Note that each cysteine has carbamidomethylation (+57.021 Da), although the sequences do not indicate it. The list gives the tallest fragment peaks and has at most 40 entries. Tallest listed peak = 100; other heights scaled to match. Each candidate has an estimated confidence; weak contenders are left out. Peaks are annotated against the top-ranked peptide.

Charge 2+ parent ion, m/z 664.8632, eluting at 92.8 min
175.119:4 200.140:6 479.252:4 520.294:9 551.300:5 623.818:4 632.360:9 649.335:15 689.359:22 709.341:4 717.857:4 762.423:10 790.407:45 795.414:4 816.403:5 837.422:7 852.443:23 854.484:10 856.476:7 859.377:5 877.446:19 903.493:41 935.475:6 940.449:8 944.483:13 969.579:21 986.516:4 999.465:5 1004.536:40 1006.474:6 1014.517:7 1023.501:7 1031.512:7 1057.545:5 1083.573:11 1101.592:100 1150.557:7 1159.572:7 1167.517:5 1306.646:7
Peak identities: 175.119 = y1 +R, 689.359 = y6, 790.407 = y7 +T, 903.493 = y8 +L, 1004.536 = y9 +T, 1101.592 = y10 +P, 551.300 = y10 2+, 1083.573 = y10-H2O, 200.140 = a2
Proposed peptide: NLPTLTSANELR
Estimated probability: 0.99
Chemical formula: C56H97N17O20 | Calculated mass: 1327.7096 Da | Mass error: +1.7 ppm | Matched intensity: 52% | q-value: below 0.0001 | From protein: RNA recognition motif-containing protein (TGRH88_058800, A0A7J6JT16) | Neutral mass: 1327.712 Da | Residues the ladder does not order: N1-L2, S7-L11

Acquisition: Organisms in this study: Homo sapiens and Toxoplasma gondii RH. Sample details: strain: RH AP2XII-1 mAID / AP2XI-2 mAID; material: infected human foreskin fibroblast cells; genotype: AP2XII-1 and AP2XI-2 conditional double knockdown (auxin-inducible degron); treatment: indole-3-acetic acid (AP2 depletion); time: 48 h; medium: DMEM with 10% fetal bovine serum. For digestion, trypsin was used. The spectra were recorded on Q Exactive HF.